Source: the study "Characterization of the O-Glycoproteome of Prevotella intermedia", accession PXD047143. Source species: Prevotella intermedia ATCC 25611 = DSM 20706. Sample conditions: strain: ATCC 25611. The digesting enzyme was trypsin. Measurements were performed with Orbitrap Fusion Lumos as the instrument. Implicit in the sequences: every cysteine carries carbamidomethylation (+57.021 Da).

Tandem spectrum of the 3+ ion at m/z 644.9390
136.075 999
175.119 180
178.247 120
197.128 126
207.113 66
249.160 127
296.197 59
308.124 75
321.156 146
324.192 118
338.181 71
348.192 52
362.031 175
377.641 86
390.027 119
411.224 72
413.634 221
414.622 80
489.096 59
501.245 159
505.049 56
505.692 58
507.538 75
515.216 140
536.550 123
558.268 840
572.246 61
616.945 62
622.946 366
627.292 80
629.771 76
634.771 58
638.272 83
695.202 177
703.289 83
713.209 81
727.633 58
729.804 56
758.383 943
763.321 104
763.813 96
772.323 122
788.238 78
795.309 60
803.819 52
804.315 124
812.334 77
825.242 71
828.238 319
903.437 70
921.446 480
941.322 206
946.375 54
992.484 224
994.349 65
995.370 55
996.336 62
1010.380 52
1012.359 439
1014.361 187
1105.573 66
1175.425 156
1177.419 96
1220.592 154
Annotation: 136.075 [imm. Y]; 758.383 [y6]; 558.268 [y4]; 921.446 [y7]; 1012.359 [b9]; 828.238 [b7]; 992.484 [y8]; 941.322 [b8]; 175.119 [y1]; 695.202 [b6-H2O]; 501.245 [y3]; 1175.425 [b10]; 1220.592 [y10]; 321.156 [y2-NH3]; 324.192 [b3-NH3]; 713.209 [b6]; 627.292 [y5-H2O]; 308.124 [internal-SGY]; 338.181 [y2]; 903.437 [y7-H2O]; 1105.573 [y9]; 994.349 [b9-H2O]; 348.192 [internal-LAY]
Likeliest peptide: QLVGDM[Oxidation]DLAYLSGYYR, carrying an iron(III) ion in place of three protons (+52.911 Da) at an undetermined site
Estimated probability: 90%